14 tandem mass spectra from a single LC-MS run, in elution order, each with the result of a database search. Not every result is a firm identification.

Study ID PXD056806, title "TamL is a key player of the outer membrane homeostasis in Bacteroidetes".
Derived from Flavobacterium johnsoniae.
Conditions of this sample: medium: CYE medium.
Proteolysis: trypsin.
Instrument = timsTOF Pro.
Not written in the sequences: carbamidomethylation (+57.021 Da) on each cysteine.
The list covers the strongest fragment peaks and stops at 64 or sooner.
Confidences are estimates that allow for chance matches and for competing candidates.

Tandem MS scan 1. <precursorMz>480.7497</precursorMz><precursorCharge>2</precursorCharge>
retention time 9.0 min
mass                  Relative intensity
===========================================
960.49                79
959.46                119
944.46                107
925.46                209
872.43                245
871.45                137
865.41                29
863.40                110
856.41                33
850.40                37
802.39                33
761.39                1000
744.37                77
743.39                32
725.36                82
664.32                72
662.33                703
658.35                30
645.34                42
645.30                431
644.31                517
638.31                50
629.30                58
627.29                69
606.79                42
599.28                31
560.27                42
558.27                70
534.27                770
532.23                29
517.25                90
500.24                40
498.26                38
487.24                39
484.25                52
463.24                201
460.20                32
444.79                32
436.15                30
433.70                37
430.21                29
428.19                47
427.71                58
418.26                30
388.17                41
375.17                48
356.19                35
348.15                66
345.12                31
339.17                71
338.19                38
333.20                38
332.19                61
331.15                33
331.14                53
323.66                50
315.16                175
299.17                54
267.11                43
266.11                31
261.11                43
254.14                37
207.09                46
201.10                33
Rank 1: AQVQAMQGK
Match confidence: almost certain
Fragment assignments: b3 299.17 | y3-NH3 315.16 | y3 332.19 | int(AMQG) 388.17 | int(VQAM) 430.21 | y4 463.24 | b5 498.26 | y5-NH3 517.25 | y5 534.27 | b6 629.30 | y6-NH3 645.30 | y6 662.33 | y7-NH3 744.37 | y7 761.39 | y8-NH3 872.43 | p 960.49

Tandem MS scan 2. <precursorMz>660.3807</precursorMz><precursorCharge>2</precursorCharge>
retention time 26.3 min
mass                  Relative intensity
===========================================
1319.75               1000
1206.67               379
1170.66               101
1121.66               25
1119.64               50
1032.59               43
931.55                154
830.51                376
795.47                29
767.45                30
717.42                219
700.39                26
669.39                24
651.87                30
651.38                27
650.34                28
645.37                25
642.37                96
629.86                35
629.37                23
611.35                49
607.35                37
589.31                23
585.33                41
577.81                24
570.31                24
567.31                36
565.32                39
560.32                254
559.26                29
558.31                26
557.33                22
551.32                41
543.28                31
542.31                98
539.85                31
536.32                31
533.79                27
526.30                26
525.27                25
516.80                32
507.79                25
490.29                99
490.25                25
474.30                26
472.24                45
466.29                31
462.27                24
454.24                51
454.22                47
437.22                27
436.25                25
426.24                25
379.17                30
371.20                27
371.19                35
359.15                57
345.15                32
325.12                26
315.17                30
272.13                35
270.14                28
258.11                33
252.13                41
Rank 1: LSSTTLLNTNKK
Match confidence: almost certain
Fragment assignments: b3-H2O 270.14 | b4-H2O 371.19 | y8++ 466.29 | b5-H2O 472.24 | b5 490.25 | y4 490.29 | y9-H2O++ 507.79 | y9++ 516.80 | y10-H2O++ 551.32 | y10++ 560.32 | b6-H2O 585.33 | p-H2O++ 651.38 | p-NH3++ 651.87 | y6-NH3 700.39 | y6 717.42 | y7 830.51 | y8 931.55 | y9 1032.59 | y10 1119.64 | y11 1206.67 | p 1319.75

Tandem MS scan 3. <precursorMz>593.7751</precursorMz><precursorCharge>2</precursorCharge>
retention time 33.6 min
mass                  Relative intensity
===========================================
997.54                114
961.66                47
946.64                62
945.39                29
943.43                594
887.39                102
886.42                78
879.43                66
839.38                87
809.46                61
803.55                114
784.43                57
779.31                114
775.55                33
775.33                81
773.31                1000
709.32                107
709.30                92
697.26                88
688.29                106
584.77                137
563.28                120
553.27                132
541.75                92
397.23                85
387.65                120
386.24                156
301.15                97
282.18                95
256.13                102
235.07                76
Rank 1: SGVGISM[Oxidation]YNDK
Match confidence: highly likely
Fragment assignments: int(SM[Oxidation]) 235.07 | b4 301.15 | y10-NH3++ 541.75 | p-H2O++ 584.77 | y6-CH4SO 709.32 | y6 773.31 | y8-CH4SO 879.43 | y8 943.43

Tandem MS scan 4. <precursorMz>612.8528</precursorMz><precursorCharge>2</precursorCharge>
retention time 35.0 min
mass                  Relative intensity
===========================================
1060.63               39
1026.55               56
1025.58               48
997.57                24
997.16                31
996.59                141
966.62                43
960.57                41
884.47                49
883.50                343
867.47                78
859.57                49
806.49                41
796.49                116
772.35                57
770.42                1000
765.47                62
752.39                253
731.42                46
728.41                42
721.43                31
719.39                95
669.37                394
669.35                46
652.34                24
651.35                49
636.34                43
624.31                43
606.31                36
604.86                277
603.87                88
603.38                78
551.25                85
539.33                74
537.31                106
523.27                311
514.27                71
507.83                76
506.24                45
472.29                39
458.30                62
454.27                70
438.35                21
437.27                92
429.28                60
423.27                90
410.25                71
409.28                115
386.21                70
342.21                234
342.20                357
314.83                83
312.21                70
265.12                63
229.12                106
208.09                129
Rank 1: EVLITGNLHTK
Match confidence: highly likely
Fragment assignments: b2 229.12 | b3 342.21 | b4-H2O 437.27 | y10-H2O++ 539.33 | y6-H2O 651.35 | y6-NH3 652.34 | y6 669.37 | y7-H2O 752.39 | y7 770.42 | y8 883.50 | y9 996.59

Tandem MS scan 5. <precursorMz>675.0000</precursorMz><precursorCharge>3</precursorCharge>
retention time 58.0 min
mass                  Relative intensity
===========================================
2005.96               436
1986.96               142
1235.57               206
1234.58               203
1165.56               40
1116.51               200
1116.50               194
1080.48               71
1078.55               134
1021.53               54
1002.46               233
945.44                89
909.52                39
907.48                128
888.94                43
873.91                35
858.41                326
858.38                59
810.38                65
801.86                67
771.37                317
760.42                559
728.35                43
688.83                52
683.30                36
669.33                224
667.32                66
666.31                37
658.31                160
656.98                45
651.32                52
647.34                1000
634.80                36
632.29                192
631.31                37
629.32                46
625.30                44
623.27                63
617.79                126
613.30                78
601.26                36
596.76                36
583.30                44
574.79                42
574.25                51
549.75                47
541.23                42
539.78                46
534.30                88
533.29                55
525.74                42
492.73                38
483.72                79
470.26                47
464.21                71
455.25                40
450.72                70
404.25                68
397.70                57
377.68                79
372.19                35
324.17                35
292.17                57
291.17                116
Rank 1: GGDLRNGTSSGNFLNELSGK
Match confidence: almost certain
Fragment assignments: y3 291.17 | y6++ 324.17 | b8-NH3++ 377.68 | y4 404.25 | b10-H2O++ 464.21 | int(LNEL) 470.26 | b11-H2O++ 492.73 | y5 533.29 | y10++ 539.78 | b12-H2O++ 549.75 | y11-NH3++ 574.79 | y11++ 583.30 | b6 613.30 | b13-H2O++ 623.27 | y6-H2O 629.32 | b13++ 632.29 | y6 647.34 | p-NH3+++ 669.33 | b14++ 688.83 | y7 760.42 | b8 771.37 | b16-NH3++ 801.86 | b16++ 810.38 | b9 858.41 | y17-NH3++ 888.94 | y8 907.48 | b10 945.44 | b11 1002.46 | y9 1021.53 | y10 1078.55 | b12 1116.50 | y12-NH3 1235.57

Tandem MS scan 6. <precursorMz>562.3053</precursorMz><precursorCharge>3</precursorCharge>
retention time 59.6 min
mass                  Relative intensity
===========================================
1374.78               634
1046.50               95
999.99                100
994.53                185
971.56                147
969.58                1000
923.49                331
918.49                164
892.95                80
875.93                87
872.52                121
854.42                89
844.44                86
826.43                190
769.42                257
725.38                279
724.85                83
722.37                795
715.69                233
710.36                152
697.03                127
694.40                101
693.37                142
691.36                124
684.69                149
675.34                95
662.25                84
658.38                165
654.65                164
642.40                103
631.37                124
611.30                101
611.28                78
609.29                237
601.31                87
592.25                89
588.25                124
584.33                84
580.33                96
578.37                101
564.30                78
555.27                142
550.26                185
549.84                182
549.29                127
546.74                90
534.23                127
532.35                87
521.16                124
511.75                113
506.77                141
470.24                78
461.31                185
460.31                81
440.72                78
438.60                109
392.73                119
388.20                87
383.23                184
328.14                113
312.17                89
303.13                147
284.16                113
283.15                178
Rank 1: FYNYKPNNIALSLK
Match confidence: highly likely
Fragment assignments: a2 283.15 | y4 460.31 | b4 588.25 | y13++ 769.42 | y8 872.52 | y9 969.58 | y12 1374.78

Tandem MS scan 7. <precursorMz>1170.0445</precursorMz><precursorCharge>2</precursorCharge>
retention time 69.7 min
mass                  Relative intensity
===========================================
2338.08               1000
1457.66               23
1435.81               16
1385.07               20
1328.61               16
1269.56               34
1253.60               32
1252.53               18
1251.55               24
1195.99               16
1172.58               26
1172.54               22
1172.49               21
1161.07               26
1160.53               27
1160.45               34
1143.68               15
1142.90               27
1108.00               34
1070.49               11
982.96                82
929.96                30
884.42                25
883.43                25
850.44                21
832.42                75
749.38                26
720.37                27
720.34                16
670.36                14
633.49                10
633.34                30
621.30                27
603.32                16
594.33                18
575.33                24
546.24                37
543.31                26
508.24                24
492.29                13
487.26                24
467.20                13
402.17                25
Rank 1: YSISGLTQGYEAGEYSPNAFGK
Match confidence: highly likely
Fragment assignments: b5 508.24 | b6-H2O 603.32 | y6 633.34 | y7 720.37 | b8-H2O 832.42 | b8 850.44 | y8 883.43 | b10 1070.49 | y12-H2O 1251.55 | y12-NH3 1252.53 | y12 1269.56

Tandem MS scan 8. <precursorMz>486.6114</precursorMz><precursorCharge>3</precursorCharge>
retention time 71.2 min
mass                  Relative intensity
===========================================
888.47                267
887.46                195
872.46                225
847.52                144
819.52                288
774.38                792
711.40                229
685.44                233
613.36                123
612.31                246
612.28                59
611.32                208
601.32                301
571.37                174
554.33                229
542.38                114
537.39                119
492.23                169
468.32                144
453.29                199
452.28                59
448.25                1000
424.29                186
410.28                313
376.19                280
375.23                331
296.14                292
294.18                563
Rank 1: FKPVVLYYGPFK
Match confidence: highly likely
Fragment assignments: y2 294.18 | int(KPVV) 424.29 | y4 448.25 | b5-NH3 554.33 | b5 571.37 | y5 611.32 | y6 774.38 | b7 847.52 | y7 887.46

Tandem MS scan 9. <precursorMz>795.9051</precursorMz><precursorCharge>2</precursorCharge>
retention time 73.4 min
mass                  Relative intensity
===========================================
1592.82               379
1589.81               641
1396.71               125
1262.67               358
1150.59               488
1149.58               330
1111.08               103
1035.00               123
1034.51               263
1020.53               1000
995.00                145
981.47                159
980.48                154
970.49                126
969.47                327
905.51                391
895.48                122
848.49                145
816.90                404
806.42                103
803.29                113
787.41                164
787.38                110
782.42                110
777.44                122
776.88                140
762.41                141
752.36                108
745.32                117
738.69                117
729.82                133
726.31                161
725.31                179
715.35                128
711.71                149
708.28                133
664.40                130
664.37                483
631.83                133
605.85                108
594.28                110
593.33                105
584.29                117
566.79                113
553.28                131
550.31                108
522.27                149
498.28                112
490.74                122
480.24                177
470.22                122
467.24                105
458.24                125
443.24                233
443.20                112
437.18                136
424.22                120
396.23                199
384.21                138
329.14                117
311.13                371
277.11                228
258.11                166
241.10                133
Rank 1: EQALEDGAIALFGEK
Match confidence: almost certain
Fragment assignments: b2 258.11 | b3-H2O 311.13 | b3 329.14 | b4-H2O 424.22 | y4 480.24 | y11-NH3++ 566.79 | y5 593.33 | y12++ 631.83 | y6 664.37 | b7-H2O 725.31 | b7-NH3 726.31 | y7 777.44 | p-NH3++ 787.38 | y8 848.49 | y9 905.51 | b10-H2O 980.48 | b10-NH3 981.47 | y10 1020.53 | y11 1149.58 | y12 1262.67

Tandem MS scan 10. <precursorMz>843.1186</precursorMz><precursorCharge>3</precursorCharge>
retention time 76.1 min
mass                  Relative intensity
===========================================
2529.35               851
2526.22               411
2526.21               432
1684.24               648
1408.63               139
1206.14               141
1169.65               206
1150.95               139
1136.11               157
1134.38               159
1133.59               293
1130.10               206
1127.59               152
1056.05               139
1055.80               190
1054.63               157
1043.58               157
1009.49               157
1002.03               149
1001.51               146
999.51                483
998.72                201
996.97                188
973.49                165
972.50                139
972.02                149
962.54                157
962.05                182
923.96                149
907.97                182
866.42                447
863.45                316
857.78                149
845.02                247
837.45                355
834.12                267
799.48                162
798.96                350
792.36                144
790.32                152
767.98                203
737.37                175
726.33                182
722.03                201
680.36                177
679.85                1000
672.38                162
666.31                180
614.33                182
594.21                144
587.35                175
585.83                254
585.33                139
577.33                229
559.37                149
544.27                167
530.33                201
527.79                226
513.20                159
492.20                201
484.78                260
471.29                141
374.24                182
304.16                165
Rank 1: VGLFLGKPEIDPEGNYDVLLPNK
Match confidence: highly likely
Fragment assignments: int(LFL) 374.24 | y4 471.29 | b5 530.33 | b11++ 585.33 | b6 587.35 | y12++ 679.85 | y13++ 737.37 | p-NH3+++ 837.45 | b18++ 972.50 | y18++ 999.51 | b10 1054.63 | y19++ 1056.05 | b11 1169.65 | y22-NH3++ 1206.14

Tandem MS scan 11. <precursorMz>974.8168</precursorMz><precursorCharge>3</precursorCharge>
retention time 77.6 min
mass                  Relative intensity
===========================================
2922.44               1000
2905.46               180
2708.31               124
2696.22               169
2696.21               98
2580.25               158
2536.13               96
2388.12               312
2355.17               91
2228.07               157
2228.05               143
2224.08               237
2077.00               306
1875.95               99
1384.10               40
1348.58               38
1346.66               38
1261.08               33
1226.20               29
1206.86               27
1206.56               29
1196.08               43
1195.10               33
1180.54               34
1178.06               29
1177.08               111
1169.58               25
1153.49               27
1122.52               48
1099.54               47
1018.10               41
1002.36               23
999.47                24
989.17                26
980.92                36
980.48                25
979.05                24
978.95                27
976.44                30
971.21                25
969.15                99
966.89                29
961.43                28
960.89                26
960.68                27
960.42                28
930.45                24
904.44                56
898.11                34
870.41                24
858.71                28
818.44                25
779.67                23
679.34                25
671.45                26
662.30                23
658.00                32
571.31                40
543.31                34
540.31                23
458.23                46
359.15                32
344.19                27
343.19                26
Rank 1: TLQDLQFPTVLETISDGCNTDIGKEK
Match confidence: highly likely
Fragment assignments: b3 343.19 | b4 458.23 | b5 571.31 | y12++ 662.30 | p-NH3+++ 969.15 | y19 2077.00 | y20 2224.08 | y23 2580.25 | y24 2708.31 | p 2922.44

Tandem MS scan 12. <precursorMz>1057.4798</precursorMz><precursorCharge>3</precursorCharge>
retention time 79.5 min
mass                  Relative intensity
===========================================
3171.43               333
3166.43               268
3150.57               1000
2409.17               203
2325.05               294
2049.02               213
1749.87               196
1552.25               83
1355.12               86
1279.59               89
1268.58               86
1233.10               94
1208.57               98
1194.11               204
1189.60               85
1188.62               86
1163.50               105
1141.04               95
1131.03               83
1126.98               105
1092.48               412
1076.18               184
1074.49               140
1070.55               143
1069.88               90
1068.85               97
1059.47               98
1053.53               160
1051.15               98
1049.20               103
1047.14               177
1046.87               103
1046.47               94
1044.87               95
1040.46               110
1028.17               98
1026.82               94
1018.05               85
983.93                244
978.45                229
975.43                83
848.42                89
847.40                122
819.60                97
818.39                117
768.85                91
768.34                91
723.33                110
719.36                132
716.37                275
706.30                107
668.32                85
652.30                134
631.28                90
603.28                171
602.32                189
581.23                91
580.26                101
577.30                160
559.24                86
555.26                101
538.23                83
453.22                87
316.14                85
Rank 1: TQIAYNGYYGFEEVSNELNMMNADQLR
Match confidence: highly likely
Fragment assignments: y9-NH3++ 538.23 | b5 577.30 | y5 602.32 | y10++ 603.28 | y6 716.37 | y13++ 768.34 | y7 847.40 | y8 978.45 | y18-NH3++ 1040.46 | b9 1074.49 | y9 1092.48

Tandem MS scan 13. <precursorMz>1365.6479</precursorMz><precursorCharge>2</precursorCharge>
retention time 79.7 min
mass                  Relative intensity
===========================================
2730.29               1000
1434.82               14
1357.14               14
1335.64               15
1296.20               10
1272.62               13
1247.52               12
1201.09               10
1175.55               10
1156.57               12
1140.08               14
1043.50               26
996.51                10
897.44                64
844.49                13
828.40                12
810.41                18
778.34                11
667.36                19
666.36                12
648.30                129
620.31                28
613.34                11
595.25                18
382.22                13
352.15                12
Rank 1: DAFSNLPADDNSLISSSVSGSWVFSK
Match confidence: highly likely
Fragment assignments: b6 648.30 | y5 666.36 | y7 810.41 | y8 897.44 | y9 996.51 | b12 1247.52 | y24++ 1272.62 | p-NH3++ 1357.14 | p 2730.29

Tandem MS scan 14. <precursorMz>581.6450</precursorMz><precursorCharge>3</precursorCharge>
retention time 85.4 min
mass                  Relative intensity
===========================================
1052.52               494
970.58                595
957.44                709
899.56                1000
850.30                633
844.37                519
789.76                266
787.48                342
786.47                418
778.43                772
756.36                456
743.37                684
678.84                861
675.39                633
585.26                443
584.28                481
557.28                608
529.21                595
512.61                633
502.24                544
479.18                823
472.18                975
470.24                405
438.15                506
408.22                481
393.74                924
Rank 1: GMPGMDAIALLENLGLK
Match confidence: about even
Fragment assignments: y7++ 393.74 | int(PGMDA) 472.18 | y7 786.47 | b9 844.37 | y8 899.56 | b10 957.44 | y9 970.58 | b11-H2O 1052.52